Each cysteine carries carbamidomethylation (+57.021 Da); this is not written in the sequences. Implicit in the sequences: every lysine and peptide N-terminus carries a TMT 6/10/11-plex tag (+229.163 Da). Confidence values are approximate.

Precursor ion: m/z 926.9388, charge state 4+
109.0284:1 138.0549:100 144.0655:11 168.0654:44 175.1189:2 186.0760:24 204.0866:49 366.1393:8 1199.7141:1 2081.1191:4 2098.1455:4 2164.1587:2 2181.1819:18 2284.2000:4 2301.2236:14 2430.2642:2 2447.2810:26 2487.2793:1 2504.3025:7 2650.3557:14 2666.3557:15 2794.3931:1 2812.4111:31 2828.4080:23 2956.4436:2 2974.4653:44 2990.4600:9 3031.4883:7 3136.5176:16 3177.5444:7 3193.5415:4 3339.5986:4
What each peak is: none made
Possible identities: not identified
Measured neutral mass: 3703.726 Da

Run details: This sample is of Homo sapiens origin. The peptides come from proteins digested with trypsin. Source instrument: Q Exactive HF-X. Fragment m/z values are singly charged equivalents where a charge could be assigned, and as recorded otherwise.